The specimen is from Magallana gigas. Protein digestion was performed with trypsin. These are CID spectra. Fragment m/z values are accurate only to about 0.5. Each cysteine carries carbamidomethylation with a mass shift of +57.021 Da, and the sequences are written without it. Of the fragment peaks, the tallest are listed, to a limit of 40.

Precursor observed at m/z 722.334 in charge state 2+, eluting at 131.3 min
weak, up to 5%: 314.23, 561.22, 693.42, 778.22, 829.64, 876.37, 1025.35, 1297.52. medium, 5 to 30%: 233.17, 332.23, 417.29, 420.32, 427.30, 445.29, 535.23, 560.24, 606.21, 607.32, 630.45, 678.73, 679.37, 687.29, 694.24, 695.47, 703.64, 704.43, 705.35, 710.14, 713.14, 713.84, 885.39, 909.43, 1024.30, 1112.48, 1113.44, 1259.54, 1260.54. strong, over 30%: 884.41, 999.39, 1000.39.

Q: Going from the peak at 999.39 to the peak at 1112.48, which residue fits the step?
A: Measured gap 113.09 versus residue mass 113.08: a match to leucine or isoleucine (L/I).

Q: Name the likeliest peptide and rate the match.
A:
* SPFIDYWDCLK (prob. 0.99)

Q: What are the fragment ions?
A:
* 314.23 = b3-H2O
* 332.23 = b3
* 417.29 = a4
* 420.32 = y3
* 427.30 = b4-H2O
* 445.29 = b4
* 535.23 = y4
* 560.24 = b5
* 561.22 = b5 isotope
* 630.45 = y9++
* 678.73 = y10++
* 713.14 = p-H2O++
* 884.41 = y6
* 885.39 = y6 isotope
* 909.43 = b7
* 999.39 = y7
* 1000.39 = y7 isotope
* 1024.30 = b8
* 1025.35 = b8 isotope
* 1112.48 = y8
* 1113.44 = y8 isotope
* 1259.54 = y9
* 1260.54 = y9 isotope
* 1297.52 = b10

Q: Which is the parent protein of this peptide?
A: Fibrinogen C-terminal domain-containing protein (A0A8W8KYG4), residues 89 to 99 (not unique: other genes encoding it, 2).

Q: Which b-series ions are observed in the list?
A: b3, b4, b5, b7, b8 and b10.